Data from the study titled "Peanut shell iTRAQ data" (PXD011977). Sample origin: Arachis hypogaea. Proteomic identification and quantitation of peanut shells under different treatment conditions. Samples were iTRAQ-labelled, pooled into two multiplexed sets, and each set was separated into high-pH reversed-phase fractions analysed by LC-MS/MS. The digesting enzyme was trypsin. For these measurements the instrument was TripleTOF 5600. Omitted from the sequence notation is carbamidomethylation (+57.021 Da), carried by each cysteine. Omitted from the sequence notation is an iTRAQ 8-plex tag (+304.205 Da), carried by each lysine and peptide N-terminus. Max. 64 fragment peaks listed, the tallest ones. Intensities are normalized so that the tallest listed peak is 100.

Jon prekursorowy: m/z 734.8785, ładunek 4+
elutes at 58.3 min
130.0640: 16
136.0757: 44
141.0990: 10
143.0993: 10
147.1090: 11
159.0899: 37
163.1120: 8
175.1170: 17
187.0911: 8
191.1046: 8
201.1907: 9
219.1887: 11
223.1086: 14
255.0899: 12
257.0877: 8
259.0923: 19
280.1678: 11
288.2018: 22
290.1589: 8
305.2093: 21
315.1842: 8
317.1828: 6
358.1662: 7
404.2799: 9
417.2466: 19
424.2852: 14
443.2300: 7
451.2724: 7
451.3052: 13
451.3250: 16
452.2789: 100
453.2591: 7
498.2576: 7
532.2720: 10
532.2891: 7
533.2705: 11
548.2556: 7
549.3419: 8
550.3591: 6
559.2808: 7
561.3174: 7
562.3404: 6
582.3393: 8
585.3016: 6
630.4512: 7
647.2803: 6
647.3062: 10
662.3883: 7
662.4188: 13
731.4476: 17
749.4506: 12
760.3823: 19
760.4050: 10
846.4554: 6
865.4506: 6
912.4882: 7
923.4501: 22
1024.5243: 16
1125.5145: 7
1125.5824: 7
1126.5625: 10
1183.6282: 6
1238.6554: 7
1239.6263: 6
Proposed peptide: FPISYSNAQSWLLTTYLDDELR
ID confidence: very strong, 99%
Modified residues: only the fixed ones
Chemical formula: C128[13C]7H202N31[15N]O41
Bonds covered: 11 of 21
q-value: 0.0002
Taxon: Arachis hypogaea
Neutral mass: 2935.485 Da
Stretches of unproven order: Y5-T15
Peak labels: Imm-Y = 136.0757; Imm-W = 159.0899; y(1) = 175.1170; y(2) = 288.2018; y(3) = 417.2466; a(1) = 424.2852; b(1) = 452.2789; y(4) = 532.2720; b(2) = 549.3419; y(5) = 647.3062; b(3) = 662.4188; b(4)-18 = 731.4476; b(4) = 749.4506; y(6) = 760.3823; y(7) = 923.4501